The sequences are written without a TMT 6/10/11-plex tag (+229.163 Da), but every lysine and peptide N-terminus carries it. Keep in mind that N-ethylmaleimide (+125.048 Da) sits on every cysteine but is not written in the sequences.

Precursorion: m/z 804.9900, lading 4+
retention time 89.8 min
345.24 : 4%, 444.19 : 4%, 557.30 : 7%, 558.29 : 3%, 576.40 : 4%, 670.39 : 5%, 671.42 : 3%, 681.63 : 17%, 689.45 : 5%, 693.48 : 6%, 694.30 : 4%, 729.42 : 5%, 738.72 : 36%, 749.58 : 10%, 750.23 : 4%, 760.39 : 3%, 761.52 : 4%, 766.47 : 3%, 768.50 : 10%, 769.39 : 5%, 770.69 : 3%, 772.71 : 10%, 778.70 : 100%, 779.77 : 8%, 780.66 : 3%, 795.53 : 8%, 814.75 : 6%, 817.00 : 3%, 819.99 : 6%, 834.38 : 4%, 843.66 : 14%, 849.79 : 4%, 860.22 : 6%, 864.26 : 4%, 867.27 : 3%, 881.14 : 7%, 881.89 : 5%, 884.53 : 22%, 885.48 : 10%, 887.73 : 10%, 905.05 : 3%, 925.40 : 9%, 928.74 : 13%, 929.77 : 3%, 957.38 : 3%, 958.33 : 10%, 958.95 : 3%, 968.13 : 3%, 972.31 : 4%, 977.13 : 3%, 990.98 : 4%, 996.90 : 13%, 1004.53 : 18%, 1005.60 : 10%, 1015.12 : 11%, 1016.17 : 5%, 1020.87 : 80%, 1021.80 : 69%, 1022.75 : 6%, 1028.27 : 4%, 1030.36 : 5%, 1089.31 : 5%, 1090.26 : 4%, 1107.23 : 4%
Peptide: DVIIVDSGKIEVEKPFAIAKE (confidence 99%)
Modified residues: only the fixed ones; Molecular formula: C137[13C]16H254N28[15N]4O41; Intensity explained: 49%; Protein match: Peptidyl-prolyl cis-trans isomerase B (Ppib, P24369); Location: 196-216; Protein's organism: Mus musculus; Observed mass: 3215.931 Da
Peak assignments: 576.40 y3; 689.45 y4; 760.39 y5; 1004.53 y7; 681.63 y8++; 795.53 y10++; 860.22 y11++; 749.58 y14+++; 778.70 y15+++; 887.73 y18+++; 925.40 y19+++; 958.33 y20+++; 444.19 b2; 557.30 b3; 670.39 b4; 884.53 b6; 928.74 b13++; 1107.23 b14++; 738.72 b14+++; 843.66 b17+++; 885.48 b6 M+1; 1005.60 y7 M+1

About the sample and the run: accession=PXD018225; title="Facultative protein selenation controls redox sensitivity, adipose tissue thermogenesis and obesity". The biological material was derived from Mus musculus. For digestion, trypsin was used. The peptide ions were fragmented by CID; the mass spectrometer was LTQ Orbitrap Velos. Fragment masses are of low resolution, good to about 0.5 m/z.